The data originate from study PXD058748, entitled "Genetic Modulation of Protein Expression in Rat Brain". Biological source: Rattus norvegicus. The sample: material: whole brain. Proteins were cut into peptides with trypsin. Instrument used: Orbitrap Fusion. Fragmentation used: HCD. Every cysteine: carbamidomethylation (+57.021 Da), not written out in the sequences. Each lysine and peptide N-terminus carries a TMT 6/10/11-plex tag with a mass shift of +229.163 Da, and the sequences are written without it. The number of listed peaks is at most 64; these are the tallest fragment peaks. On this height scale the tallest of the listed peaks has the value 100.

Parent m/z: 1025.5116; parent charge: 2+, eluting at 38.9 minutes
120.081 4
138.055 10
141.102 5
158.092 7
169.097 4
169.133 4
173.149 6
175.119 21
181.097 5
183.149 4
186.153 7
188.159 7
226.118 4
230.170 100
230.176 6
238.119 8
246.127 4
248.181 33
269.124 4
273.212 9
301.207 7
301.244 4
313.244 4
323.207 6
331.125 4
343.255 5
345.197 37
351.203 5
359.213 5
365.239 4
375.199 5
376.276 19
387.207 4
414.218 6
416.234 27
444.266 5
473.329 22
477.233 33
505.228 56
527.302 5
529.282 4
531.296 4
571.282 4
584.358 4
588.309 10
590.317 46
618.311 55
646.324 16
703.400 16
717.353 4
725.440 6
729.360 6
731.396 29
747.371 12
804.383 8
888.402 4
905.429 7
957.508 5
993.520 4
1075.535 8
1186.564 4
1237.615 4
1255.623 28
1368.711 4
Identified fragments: 175.12 = y1 +R; 375.20 = y3 +AE; 588.31 = y5 +NV; 717.35 = y6 +E; 804.38 = y7 +S; 905.43 = y8 +T; 1075.54 = y10 +GI; 345.20 = b1 +D; 505.23 = b2 +C; 618.31 = b3 +L; 731.40 = b4 +I; 158.09 = y1-NH3; 571.28 = y5-NH3; 888.40 = y8-NH3; 1255.62 = y12-CH4SO; 1368.71 = y13-CH4SO; 477.23 = a2; 590.32 = a3; 703.40 = a4; 331.13 = SEN internal; 387.21 = CLI internal; 230.17 = cleaved tag
Leading candidate: DCLIPM(ox)GITSENVAER
Confidence in the match: confident
Elemental formula: C82[13C]4H145N22[15N]O30S2; Calculated monoisotopic mass: 2049.0074 Da; Error: +0.6 ppm; Bonds covered: 11 of 15; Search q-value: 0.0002; Measured neutral mass: 2049.009 Da